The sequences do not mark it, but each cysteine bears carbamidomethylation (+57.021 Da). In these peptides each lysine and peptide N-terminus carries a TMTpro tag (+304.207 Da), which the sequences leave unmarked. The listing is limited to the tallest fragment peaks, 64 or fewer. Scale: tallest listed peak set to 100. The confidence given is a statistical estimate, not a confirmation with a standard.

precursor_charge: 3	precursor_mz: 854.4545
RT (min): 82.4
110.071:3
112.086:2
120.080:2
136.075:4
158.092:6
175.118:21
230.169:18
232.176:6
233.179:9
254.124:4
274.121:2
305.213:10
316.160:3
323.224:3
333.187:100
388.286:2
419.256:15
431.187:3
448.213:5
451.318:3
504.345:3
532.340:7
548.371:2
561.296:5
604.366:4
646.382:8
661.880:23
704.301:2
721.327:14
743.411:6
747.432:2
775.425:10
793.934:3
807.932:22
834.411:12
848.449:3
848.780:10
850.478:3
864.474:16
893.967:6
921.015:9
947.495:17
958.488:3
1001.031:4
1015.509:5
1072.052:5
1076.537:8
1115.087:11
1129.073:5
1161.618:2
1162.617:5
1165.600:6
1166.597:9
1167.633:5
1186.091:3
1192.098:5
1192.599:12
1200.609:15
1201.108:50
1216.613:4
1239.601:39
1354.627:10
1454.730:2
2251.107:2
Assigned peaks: 175.118 (y1), 333.187 (y3), 448.213 (y4), 561.296 (y5), 721.327 (y6), 834.411 (y7), 947.495 (y8), 1076.537 (y9), 1239.601 (y10), 1354.627 (y11), 893.967 (y12^2+), 958.488 (y13^2+), 1015.509 (y14^2+), 1072.052 (y15^2+), 419.256 (b1), 532.340 (b2), 646.382 (b3), 775.425 (b4), 604.366 (b5^2+), 661.880 (b6^2+), 743.411 (b7^2+), 807.932 (b8^2+), 864.474 (b9^2+), 921.015 (b10^2+), 1001.031 (b11^2+), 1115.087 (b13^2+), 158.092 (y1-17), 316.160 (y3-17), 431.187 (y4-17), 704.301 (y6-17), 504.345 (a2), 747.432 (a4), 848.449 (parent-18^3+), 848.780 (parent-17^3+), 274.121 (int. LC), 112.086 (Imm-R-17), 136.075 (Imm-Y), 305.213 (cleaved tag)
Call: NLNEKDYELLCLDGTR [99%]
Error: -1.4 ppm
Explained intensity: 71%
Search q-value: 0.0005
Protein match: Serotransferrin (TF, P02787)
Protein positions: 572-587
Species: Homo sapiens
Measured neutral mass: 2560.342 Da
Order not fixed by the main ion series: G14-T15

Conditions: The origin of the sample is Homo sapiens. The protease used was trypsin. Instrument used: Orbitrap Exploris 480. Fragmentation used: HCD.